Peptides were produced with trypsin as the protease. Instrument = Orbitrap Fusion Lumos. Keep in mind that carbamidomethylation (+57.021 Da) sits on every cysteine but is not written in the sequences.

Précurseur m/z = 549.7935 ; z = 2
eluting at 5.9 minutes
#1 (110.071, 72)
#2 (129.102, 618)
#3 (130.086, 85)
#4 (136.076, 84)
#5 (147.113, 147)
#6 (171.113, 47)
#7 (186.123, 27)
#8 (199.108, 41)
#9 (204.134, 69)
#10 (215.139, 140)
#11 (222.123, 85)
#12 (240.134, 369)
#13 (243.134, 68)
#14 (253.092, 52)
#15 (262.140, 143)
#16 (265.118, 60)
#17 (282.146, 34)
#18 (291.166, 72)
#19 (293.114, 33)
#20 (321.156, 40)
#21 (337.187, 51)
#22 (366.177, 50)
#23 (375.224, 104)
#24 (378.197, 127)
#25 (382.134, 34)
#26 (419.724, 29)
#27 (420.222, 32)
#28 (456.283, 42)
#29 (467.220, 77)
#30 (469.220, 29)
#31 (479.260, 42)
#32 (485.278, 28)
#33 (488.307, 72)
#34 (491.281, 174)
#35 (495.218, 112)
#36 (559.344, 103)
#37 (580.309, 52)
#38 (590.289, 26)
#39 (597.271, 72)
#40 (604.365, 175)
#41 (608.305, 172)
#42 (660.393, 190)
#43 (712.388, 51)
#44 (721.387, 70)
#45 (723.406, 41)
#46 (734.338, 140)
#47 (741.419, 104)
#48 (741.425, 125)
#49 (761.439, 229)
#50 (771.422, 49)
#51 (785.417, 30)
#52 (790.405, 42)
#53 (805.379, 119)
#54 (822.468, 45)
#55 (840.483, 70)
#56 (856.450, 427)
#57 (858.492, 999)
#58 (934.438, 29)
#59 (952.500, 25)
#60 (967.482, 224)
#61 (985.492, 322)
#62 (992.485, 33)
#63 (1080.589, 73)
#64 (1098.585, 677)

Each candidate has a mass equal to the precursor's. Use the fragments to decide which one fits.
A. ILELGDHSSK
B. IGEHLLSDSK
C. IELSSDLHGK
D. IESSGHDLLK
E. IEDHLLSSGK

Option E. Number of matched b and y ions: 2 for A, 3 for B, 5 for C, 5 for D and 13 for E.

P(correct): 0.99
Interpreted peaks: 147.11: y1, 204.13: y2, 291.17: y3, 378.20: y4, 491.28: y5, 604.37: y6, 741.43: y7, 856.45: y8, 985.49: y9, 243.13: b2, 495.22: b4, 608.31: b5, 721.39: b6, 129.10: y1-H2O, 130.09: y1-NH3, 186.12: y2-H2O, 419.72: y8-H2O²⁺, 967.48: y9-H2O, 590.29: b5-H2O, 790.41: b7-H2O, 215.14: a2, 580.31: a5, 1098.59: prec, 366.18: internal DHL, 382.13: internal EDH, 479.26: internal DHLL, 110.07: immonium H